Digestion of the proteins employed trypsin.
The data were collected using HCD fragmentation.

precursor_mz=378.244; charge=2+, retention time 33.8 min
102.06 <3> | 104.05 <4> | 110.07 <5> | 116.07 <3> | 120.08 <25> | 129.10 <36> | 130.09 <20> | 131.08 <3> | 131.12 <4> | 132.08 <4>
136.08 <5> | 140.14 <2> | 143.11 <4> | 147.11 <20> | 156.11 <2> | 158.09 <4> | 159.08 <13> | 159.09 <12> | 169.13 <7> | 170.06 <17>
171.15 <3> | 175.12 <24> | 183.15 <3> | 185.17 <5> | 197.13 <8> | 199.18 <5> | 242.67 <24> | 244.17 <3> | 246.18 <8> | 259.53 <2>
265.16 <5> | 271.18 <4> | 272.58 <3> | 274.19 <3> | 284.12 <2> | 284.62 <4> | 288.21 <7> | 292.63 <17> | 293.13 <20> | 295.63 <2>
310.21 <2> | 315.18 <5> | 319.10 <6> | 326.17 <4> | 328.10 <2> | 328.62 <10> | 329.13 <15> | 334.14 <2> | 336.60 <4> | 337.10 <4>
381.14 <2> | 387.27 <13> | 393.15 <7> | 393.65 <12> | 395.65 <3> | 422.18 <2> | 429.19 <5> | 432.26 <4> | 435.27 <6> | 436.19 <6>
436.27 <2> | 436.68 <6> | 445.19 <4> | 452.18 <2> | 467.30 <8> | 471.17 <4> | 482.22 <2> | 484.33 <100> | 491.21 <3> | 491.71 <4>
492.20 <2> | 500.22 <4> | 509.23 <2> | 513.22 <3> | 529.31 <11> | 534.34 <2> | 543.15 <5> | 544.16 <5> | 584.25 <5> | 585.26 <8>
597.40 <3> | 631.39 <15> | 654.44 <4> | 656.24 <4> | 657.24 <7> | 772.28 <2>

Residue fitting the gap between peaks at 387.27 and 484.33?
The gap comes to 97.06. The residue that fits is proline (P), residue mass 97.05.

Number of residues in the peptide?
It has 7 residues.

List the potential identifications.
TGIPVLR
Certainty: very strong

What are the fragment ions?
{"a2": 131.08, "y1-NH3": 158.09, "b2": 159.08, "y1": 175.12, "y4 2+": 242.67, "a3": 244.17, "y2-NH3": 271.18, "y2": 288.21, "IPV internal": 310.21, "y3": 387.27, "y4-NH3": 467.30, "y4": 484.33, "y6": 654.44}